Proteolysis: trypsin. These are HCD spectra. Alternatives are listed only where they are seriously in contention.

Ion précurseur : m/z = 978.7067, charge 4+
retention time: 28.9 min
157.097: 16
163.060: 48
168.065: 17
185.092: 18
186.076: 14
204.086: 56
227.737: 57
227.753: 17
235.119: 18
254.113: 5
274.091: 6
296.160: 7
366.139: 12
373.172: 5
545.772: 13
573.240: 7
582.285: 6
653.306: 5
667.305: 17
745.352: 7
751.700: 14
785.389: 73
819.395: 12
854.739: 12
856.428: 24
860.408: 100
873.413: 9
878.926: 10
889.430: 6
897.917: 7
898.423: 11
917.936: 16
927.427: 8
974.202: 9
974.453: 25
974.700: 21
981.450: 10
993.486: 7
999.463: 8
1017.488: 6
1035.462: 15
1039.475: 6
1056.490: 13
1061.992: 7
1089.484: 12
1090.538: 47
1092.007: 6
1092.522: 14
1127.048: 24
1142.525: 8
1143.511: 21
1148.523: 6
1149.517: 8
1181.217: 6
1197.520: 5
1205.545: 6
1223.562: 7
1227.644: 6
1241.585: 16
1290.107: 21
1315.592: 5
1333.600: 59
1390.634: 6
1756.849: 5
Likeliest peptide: SPSTSSTIHSYGQPPTTANYGSQTEELPHAPSGPAGSGR
Probability correct: 0.90
Modifications: none
Chemical formula: C165H251N49O62
Calculated monoisotopic mass: 3910.7994 Da
Precursor mass error: -0.4 ppm
Backbone bonds with an ion: 17 of 38
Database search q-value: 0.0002
Peak assignments: a2 (157.097); b2 (185.092); internal PH (235.119); b3-H2O (254.113); internal PPT (296.160); b4 (373.172); y12++ (545.772); internal PPTTAN (582.285); b13++ (667.305); y9 (785.389); y10 (856.428); y26+++ (860.408); y18++ (889.430); b9 (898.423); y19++ (917.936); prec-H2O++++ (974.202); prec-NH3++++ (974.453); prec-NH3++++ isotope (974.700); y11 (993.486); y20++ (999.463); b20++ (1039.475); y21++ (1056.490); y12 (1090.538); y22++ (1092.007); y23++ (1142.525); b11 (1148.523); b11 isotope (1149.517); b12 (1205.545); y25++ (1241.585); y26++ (1290.107); b13-H2O (1315.592); b13 (1333.600)